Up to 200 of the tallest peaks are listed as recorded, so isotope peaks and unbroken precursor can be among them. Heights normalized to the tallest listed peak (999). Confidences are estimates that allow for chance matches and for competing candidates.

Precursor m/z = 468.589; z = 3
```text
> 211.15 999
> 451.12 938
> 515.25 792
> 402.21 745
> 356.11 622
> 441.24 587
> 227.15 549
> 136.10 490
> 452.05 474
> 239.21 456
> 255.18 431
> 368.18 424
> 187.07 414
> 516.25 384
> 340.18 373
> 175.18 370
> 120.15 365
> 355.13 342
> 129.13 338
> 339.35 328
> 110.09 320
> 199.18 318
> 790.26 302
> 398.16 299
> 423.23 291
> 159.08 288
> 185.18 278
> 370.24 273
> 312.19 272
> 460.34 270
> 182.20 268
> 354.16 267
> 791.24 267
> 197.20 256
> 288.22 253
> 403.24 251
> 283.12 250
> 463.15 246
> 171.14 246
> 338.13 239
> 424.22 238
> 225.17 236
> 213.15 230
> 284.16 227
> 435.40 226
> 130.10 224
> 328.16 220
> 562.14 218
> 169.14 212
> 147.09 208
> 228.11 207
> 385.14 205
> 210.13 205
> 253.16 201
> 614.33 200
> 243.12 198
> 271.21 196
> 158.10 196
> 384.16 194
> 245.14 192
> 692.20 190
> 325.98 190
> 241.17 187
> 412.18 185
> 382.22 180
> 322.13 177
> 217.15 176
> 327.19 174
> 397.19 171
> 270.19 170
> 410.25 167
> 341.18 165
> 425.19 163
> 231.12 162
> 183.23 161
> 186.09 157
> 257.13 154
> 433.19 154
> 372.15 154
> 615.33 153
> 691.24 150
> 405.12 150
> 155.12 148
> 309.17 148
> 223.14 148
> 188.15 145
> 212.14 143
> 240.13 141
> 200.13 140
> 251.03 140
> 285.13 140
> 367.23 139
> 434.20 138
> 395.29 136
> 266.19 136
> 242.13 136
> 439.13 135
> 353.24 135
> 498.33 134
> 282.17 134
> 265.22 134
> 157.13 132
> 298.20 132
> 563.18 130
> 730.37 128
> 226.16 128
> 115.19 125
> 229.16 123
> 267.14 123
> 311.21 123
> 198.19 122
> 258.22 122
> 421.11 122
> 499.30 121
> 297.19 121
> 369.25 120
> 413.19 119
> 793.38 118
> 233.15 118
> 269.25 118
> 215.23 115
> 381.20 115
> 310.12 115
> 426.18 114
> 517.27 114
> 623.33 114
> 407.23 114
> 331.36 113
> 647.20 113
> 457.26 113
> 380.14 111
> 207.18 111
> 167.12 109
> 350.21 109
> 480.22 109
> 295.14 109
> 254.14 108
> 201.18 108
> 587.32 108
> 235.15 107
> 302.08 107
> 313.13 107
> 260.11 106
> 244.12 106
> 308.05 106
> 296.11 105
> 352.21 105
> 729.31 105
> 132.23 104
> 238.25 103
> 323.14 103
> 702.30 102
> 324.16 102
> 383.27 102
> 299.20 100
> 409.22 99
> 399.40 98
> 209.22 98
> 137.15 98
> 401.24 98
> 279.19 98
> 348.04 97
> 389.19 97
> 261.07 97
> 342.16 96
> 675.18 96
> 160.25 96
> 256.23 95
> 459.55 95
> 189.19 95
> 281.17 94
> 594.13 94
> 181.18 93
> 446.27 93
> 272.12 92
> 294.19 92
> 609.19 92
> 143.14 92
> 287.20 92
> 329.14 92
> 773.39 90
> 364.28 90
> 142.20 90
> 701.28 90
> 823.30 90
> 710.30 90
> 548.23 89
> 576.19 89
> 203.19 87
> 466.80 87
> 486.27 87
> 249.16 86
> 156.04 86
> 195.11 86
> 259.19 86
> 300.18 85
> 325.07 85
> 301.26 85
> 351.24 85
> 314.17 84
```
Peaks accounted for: 136.10 imm. Y, 175.18 y1, 288.22 y2, 402.21 y3, 403.24 y3 M+1, 515.25 y4, 562.14 b5, 614.33 y5, 729.31 y6, 790.26 b7
ID: VPYSDLDVLNLR (0.99)
Mods: none; Order not fixed by the main ion series: V1-D5

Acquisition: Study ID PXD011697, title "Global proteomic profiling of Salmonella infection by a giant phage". Sample source (organism): Salmonella phage SPN3US. Sample conditions: material: cells; medium: M9CA medium with glucose. Peptides were generated by digestion with trypsin. The experiment used Orbitrap Fusion Lumos as its mass spectrometer. Expect fragment mass errors of up to 0.5 m/z.